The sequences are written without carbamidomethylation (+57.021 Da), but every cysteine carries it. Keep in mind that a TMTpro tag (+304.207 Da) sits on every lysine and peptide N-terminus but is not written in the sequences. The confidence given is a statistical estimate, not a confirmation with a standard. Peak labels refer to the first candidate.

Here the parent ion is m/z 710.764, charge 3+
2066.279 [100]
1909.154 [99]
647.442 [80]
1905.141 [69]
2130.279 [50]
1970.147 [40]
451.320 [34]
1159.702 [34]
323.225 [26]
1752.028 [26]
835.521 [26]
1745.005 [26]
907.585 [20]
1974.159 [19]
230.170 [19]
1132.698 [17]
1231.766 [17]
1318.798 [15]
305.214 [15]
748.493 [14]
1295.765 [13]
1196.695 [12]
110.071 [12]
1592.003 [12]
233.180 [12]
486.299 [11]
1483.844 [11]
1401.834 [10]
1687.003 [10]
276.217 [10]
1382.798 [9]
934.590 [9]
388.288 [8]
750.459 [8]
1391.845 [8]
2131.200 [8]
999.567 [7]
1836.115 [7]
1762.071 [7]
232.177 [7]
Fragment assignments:
451.320 y1 +K
647.442 y3 +PV
748.493 y4 +T
835.521 y5 +S
934.590 y6 +V
1159.702 y9 +PGA
1592.003 y10 +K
486.299 b3^2 +M[Oxidation]SK
1196.695 b6 +PGA
1295.765 b7 +V
1382.798 b8 +S
1483.844 b9 +T
907.585 b3-64
1132.698 b6-64
1231.766 b7-64
1318.798 b8-64
2130.279 prec
305.214 cleaved tag
Leading candidate: M[Oxidation]SKPGAVSTPVK (almost certain)
Modifications: oxidation on M1
Elemental formula: C76[13C]21H167N17[15N]6O26S
Monoisotopic mass: 2129.2700 Da
Share of listed intensity explained: 43%
Backbone bonds with an ion: 7 of 11
Source protein: Tight junction protein ZO-1 (Tjp1, A0A0G2K2P5)
Protein positions: 346-357
Taxon: Rattus norvegicus

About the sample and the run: The sample under study is from Rattus norvegicus. Conditions of this sample: material: hippocampus; time: aged (70 weeks old at start); tmt mix: ethanol gavage and water gavage rats; fraction: 20. Protease: trypsin. Tandem mass spectra were obtained on Q Exactive HF.